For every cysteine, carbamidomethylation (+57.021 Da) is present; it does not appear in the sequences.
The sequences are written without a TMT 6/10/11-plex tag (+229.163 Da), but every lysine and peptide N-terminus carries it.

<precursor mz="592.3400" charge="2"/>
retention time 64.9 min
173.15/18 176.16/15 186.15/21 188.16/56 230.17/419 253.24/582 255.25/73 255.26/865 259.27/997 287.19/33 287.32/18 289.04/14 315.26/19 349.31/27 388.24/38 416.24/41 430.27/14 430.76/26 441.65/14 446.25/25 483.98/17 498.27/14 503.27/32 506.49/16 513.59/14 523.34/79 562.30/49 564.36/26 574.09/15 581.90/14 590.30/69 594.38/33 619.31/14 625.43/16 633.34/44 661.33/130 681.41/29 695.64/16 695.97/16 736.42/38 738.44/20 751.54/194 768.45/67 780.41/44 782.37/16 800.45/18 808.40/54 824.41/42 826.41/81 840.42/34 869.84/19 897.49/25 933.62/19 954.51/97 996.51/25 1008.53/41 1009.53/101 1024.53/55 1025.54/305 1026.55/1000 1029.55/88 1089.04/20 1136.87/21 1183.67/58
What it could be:
1. GESSAFK | 90%
Theoretical neutral mass: 1182.6650 Da
Intensity explained: 19%
Cleavages seen: 6 of 6
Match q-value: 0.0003
Taxon: Mytilus galloprovincialis
Measured neutral mass: 1182.665 Da
Stretches of unproven order: none
Labelled peaks: 523.34 y2, 594.38 y3, 681.41 y4, 768.45 y5, 897.49 y6, 287.19 b1, 416.24 b2, 503.27 b3, 590.30 b4, 661.33 b5, 808.40 b6, 388.24 a2, 562.30 a4, 633.34 a5, 780.41 a6, 1183.67 prec, 230.17 cleaved tag

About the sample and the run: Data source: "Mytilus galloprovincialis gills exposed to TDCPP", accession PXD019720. Organism(s): Mytilus galloprovincialis. Experimental condition: run type: fraction series; material: gills; mixed conditions: control, solvent control (acetone) and TDCPP 10 µg/L at 7 and 28 days; extract: high pH reversed-phase peptide fraction; fraction: fraction 4. Proteolysis was carried out with trypsin. The instrument used was LTQ Orbitrap Elite.